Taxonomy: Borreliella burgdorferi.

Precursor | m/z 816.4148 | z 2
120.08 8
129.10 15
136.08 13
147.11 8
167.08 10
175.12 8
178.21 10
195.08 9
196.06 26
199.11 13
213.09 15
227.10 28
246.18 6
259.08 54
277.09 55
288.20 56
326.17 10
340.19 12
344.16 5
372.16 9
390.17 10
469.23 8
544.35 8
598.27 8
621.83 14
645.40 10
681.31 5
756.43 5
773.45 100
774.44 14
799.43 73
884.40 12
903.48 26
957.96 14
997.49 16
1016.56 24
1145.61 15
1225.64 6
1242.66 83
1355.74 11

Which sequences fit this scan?
1) EM(+15.99)LPEIEETANLVK	very strong, 99%

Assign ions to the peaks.
129.10	y1-H2O
147.11	y1
199.11	int PE-CO
213.09	b2-CH4SO
227.10	int PE
246.18	y2
259.08	b2-H2O
277.09	b2
326.17	b3-CH4SO
340.19	int LPE
372.16	b3-H2O
390.17	b3
469.23	int PEIE
544.35	y5
598.27	int PEIEE
621.83	y11++
645.40	y6
756.43	y7-H2O
774.44	y7
903.48	y8
1016.56	y9
1145.61	y10
1225.64	y11-NH3
1242.66	y11
1355.74	y12

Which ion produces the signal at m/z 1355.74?
The identity of the m/z 1355.74 peak is y12: the last 12 residues (LPEIEETANLVK), charge 1+.

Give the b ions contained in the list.
b2 and b3.